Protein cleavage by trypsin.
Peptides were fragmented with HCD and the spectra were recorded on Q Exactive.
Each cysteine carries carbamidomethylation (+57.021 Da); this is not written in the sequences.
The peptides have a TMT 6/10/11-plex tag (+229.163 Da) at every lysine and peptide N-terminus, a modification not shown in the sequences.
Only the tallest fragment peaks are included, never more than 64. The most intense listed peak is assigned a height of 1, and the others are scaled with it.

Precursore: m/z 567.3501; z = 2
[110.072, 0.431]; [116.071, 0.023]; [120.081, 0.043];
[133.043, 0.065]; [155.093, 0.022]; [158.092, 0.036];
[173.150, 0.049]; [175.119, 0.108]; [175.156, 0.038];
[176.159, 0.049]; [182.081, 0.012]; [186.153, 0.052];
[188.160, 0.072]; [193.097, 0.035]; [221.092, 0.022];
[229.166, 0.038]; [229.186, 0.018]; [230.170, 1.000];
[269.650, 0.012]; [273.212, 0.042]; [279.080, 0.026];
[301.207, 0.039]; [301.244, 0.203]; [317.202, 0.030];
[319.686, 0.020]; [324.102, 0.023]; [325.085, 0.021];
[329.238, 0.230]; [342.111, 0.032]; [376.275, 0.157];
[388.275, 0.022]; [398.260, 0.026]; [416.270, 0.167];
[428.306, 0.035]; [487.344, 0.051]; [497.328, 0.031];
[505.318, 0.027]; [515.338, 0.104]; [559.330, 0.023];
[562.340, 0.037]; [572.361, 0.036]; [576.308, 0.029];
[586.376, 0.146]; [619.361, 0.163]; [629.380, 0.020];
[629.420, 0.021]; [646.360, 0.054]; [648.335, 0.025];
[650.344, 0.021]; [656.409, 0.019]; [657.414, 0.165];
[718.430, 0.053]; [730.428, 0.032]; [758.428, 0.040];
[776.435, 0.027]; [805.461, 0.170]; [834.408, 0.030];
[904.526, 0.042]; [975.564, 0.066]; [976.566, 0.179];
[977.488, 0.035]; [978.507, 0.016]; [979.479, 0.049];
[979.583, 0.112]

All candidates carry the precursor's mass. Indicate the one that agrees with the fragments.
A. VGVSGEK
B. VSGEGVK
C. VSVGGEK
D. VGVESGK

C.

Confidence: 99%
Assignments: {"tag ion": 230.17, "a1": 301.24, "b1": 329.24, "y1": 376.28, "a2": 388.28, "b2-H2O": 398.26, "b2": 416.27, "a3": 487.34, "b3-H2O": 497.33, "y2": 505.32, "b3": 515.34, "y3": 562.34, "b4": 572.36, "y4": 619.36, "b5": 629.38, "y5": 718.43, "a6": 730.43, "b6": 758.43, "y6": 805.46}